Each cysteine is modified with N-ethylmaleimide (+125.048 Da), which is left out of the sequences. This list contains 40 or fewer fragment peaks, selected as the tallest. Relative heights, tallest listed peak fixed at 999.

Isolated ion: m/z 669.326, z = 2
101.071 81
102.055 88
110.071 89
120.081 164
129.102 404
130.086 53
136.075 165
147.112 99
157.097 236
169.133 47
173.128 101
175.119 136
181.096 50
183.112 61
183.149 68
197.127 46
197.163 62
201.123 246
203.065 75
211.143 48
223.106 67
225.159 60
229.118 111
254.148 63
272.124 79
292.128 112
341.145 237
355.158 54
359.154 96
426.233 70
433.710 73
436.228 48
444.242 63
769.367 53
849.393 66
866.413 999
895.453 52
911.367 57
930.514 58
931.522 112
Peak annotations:
  175.119 y1 +R
  436.228 y3 +FN
  769.367 y6 +GFE
  866.413 y7 +P
  433.710 y7++
  157.097 b2 +GV
  272.124 b3 +D
  359.154 b4 +S
  849.393 y7-NH3
  341.145 b4-H2O
  129.102 a2
  173.128 internal-SI-CO
  183.112 internal-SI-H2O
  183.149 internal-IP-CO
  201.123 internal-SI
  203.065 internal-DS
  211.143 internal-IP
  102.055 immonium E
  120.081 immonium F
Peptide candidates:
#1 GVDSIPGFEFNR [near certain, 99%]
Matched intensity: 68%
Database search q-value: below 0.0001
From protein: Aminopeptidase B (Rnpep, O09175)
Taxon: Rattus norvegicus
Observed mass: 1336.637 Da
Residues whose order the peaks leave open: G1-V2, G7-E9, F10-N11

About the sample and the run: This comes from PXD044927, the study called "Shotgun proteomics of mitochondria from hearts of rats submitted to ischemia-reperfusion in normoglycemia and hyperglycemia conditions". Sample species: Rattus norvegicus. Sample details: material: cardiac mitochondria; treatment: ex vivo ischemia-reperfusion; medium: hyperglycemic Krebs-Henseleit buffer. The digestion used trypsin. Instrument used: Q Exactive HF.